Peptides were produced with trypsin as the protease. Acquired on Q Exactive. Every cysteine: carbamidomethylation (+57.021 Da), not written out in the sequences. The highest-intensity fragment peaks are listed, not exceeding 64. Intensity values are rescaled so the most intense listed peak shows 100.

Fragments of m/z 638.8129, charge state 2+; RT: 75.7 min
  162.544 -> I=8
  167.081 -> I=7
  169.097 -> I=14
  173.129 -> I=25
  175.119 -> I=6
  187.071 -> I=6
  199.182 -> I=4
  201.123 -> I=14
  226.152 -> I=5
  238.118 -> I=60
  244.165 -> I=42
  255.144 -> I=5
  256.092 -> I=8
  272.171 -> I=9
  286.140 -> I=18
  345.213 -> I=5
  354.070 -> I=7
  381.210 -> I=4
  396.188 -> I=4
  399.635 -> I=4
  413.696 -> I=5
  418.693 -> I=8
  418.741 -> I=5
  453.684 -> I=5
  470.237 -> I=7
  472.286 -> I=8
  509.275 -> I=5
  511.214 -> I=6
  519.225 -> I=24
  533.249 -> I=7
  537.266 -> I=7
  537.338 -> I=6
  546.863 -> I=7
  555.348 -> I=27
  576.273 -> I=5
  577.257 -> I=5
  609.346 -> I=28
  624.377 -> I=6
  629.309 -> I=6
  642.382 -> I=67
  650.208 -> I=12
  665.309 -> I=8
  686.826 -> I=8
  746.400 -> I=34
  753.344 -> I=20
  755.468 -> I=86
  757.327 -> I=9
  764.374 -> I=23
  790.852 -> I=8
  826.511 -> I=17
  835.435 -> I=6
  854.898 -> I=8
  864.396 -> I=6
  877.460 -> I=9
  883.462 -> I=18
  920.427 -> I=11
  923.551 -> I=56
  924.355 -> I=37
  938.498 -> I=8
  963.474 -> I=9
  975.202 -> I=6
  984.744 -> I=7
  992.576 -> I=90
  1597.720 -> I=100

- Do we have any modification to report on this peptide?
  Yes, specifically phosphorylation on S3.

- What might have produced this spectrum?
  DAS(ph)PAISPLTPK
Chance of being right: 0.99
Runners-up: none close

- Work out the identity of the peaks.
  187.07 = b2 | 244.17 = y2 | 256.09 = b3-98 | 345.21 = y3 | 354.07 = b3 | 537.27 = b6-98 | 537.34 = y5-18 | 555.35 = y5 | 624.38 = y6-18 | 642.38 = y6 | 755.47 = y7 | 923.55 = y9 | 992.58 = y10-98

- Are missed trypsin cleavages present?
  There are none.

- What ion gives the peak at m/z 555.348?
  You are looking at y5 at m/z 555.348, which corresponds to the last 5 residues (PLTPK), charge 1+.